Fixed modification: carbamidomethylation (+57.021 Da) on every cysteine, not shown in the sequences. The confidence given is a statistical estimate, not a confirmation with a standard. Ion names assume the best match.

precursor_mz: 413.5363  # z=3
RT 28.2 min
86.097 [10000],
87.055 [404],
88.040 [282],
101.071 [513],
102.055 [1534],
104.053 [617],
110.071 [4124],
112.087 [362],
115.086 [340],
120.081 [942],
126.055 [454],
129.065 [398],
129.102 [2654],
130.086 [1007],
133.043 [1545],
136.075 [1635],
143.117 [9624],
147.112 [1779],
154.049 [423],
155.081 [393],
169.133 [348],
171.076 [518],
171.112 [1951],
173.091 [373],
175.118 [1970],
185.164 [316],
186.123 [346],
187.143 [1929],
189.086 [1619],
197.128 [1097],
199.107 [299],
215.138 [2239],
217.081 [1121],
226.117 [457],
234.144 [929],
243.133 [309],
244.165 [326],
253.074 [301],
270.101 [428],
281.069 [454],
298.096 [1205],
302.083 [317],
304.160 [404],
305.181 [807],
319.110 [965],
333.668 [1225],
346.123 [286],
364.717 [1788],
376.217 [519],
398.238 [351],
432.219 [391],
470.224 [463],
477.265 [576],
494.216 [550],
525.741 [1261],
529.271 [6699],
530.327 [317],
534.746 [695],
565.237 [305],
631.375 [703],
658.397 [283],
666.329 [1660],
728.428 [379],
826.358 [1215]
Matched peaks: y1 175.118, y2 304.160, y3 432.219, y4 529.271, y5 666.329, y5++ 333.668, y6 826.358, y7++ 470.224, y8++ 534.746, b2 171.112, y8-H2O++ 525.741, a2 143.117, int LE-CO 215.138, int PQ 226.117, int LE 243.133, int CH-CO 270.101, int CH 298.096, L/I immonium 86.097, Q immonium 101.071, E immonium 102.055, H immonium 110.071, R-NH3 immonium 112.087, C(cam) immonium 133.043
Candidates, best first:
1. GLEICHPQER | 0.99
Modifications: only the fixed ones
Calculated mass: 1237.5874 Da
Error: -0.2 ppm
Explained intensity: 63%
Cleavages seen: 8 of 9
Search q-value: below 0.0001
From protein: Acyl-CoA thioesterase 9, tandem duplicate 1 (ACOT9, A0A671XFC5)
Protein's organism: Sparus aurata
Stretches of unproven order: G1-L2

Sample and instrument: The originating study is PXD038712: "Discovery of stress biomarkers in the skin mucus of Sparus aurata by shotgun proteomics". The sample under study is from Sparus aurata. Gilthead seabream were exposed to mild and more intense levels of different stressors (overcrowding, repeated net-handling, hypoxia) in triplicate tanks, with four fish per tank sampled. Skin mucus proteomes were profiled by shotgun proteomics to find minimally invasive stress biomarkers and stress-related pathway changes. Conditions of this sample: material: skin mucus; treatment: hypoxia. Protein digestion was performed with trypsin. The data come from Q Exactive.